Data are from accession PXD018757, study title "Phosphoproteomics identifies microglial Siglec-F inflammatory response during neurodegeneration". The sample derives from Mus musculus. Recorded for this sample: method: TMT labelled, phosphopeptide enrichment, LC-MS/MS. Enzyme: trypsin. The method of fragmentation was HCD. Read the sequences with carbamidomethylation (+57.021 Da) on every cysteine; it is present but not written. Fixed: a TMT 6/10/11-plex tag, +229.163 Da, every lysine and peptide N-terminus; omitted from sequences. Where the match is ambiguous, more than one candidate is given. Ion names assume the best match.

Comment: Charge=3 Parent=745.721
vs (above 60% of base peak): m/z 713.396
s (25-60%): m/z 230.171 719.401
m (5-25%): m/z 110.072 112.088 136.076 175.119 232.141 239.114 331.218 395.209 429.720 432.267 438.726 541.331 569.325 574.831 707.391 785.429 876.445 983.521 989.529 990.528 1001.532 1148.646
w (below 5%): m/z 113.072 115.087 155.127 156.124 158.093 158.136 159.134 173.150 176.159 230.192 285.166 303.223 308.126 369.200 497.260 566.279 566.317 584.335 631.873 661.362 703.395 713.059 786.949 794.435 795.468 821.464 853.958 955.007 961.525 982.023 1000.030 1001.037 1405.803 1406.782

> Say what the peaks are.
[(175.119, "y1"), (232.141, "y2"), (369.200, "y3"), (497.260, "y4"), (331.218, "b1"), (432.267, "b2"), (569.325, "b3"), (285.166, "b3++"), (395.209, "b5++"), (876.445, "b6"), (438.726, "b6++"), (989.529, "b7"), (158.093, "y1-NH3"), (566.279, "y5-H3PO4"), (1148.646, "y8-H3PO4"), (574.831, "y8-H3PO4++"), (703.395, "y11-H3PO4++"), (429.720, "b6-H2O++"), (303.223, "a1"), (541.331, "a3"), (713.059, "prec-H3PO4+++"), (308.126, "YGS internal"), (110.072, "immonium H"), (112.088, "immonium R-NH3"), (136.076, "immonium Y"), (230.171, "cleaved tag")]

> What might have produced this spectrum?
TTHYGSLPQKS(+79.97)QHGR (0.99)

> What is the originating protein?
Myelin basic protein (Mbp, P04370), residues 196 to 210.